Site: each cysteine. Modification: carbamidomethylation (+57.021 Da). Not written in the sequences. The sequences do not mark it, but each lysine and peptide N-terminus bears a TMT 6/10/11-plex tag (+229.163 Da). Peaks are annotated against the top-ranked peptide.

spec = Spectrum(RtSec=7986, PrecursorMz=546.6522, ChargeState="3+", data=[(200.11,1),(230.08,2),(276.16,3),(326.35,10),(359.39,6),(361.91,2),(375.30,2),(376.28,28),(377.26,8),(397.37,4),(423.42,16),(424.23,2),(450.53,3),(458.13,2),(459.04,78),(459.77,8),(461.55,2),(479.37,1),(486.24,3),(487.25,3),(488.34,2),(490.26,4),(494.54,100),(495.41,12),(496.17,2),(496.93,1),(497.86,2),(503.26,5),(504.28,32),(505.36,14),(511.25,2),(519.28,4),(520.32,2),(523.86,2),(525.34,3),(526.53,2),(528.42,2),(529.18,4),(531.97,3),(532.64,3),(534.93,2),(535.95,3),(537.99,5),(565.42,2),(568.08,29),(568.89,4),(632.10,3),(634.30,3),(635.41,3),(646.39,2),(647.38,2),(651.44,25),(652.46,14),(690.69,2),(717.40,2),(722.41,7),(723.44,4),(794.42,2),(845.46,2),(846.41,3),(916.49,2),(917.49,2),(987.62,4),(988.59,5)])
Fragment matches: y1 = 376.28 | y2 = 504.28 | y3 = 651.44 | y3++ = 326.35 | y4 = 722.41 | y5++ = 397.37 | b4 = 646.39 | b5 = 717.40 | b6 = 845.46 | b6++ = 423.42 | b7 = 916.49 | b7++ = 459.04 | b8 = 987.62 | b8++ = 494.54 | b9++ = 568.08 | y2 iso1 = 505.36 | y4 iso1 = 723.44
Proposed peptide: FTPAAQAAFQK
Confidence: 0.99
Modifications: only the fixed ones; Molecular formula: C71[13C]8H122N16[15N]2O19; Precursor mass error: +0.3 ppm; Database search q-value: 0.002; Neutral mass: 1636.935 Da; Peptide ends: one end was not made by the enzyme; Order not fixed by the main ion series: F1-A4

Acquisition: Biological source: Mus musculus. Digestion enzyme: trypsin. The spectra come from Orbitrap Fusion Lumos, and fragmentation was by CID. Low-resolution MS/MS; allow 0.5 m/z on fragment masses.